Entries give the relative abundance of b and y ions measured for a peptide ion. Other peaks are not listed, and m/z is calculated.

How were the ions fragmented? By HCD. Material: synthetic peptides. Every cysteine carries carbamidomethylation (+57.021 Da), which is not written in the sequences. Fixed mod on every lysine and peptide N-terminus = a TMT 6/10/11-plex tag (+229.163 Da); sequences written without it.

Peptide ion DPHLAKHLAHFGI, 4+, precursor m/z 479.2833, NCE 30
* 794.431;1.0 y7
* 736.938;3.0 y11++
* 721.438;4.0 b9++
* 668.409;17.0 y10++
* 657.372;1.0 y6
* 629.377;2.0 b7++
* 611.867;11.0 y9++
* 595.010;4.0 b12+++
* 579.309;4.0 b3
* 576.348;4.0 y8++
* 576.003;1.0 b11+++
* 560.848;2.0 b6++
* 544.288;2.0 y5
* 526.980;15.0 b10+++
* 523.979;72.0 y12+++
* 491.628;11.0 y11+++
* 481.294;8.0 b9+++
* 473.251;3.0 y4
* 457.615;4.0 b8+++
* 445.941;2.0 y10+++
* 442.250;3.0 b2
* 419.920;3.0 b7+++
* 382.219;1.0 b5++
* 346.700;1.0 b4++
* 345.197;100.0 b1
* 336.192;5.0 y3
* 290.158;4.0 b3++
* 189.123;3.0 y2
* 132.102;2.0 y1

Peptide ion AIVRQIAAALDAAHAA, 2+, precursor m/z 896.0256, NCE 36
* 1493.900;44.0 b13
* 1422.863;12.0 b12
* 1377.760;1.0 y14
* 1351.826;37.0 b11
* 1236.799;3.0 b10
* 1123.715;5.0 b9
* 1052.678;4.0 b8
* 981.641;3.0 b7
* 910.604;2.0 b6
* 851.502;16.0 b15++
* 815.983;32.0 b14++
* 810.410;2.0 y9
* 797.519;2.0 b5
* 747.454;80.0 b13++
* 745.926;3.0 y15++
* 739.373;1.0 y8
* 711.935;77.0 b12++
* 676.417;100.0 b11++
* 669.461;3.0 b4
* 668.336;1.0 y7
* 618.903;11.0 b10++
* 562.361;11.0 b9++
* 555.252;4.0 y6
* 526.843;5.0 b8++
* 513.360;4.0 b3
* 440.225;9.0 y5
* 414.291;4.0 b2
* 369.188;7.0 y4
* 301.207;21.0 b1
* 298.151;49.0 y3

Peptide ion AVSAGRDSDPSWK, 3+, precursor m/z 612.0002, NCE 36
* 1088.553;4.0 b9
* 948.499;1.0 y6
* 861.467;1.0 y5
* 767.397;2.0 y12++
* 746.440;60.0 y4
* 717.862;2.0 y11++
* 649.387;7.0 y3
* 615.366;3.0 b5
* 562.355;7.0 y2
* 558.345;4.0 b4
* 544.780;100.0 b9++
* 487.308;2.0 b3
* 487.267;1.0 b8++
* 443.751;5.0 b7++
* 400.276;3.0 b2
* 386.237;2.0 b6++
* 376.276;11.0 y1
* 373.724;3.0 y4++
* 301.207;5.0 b1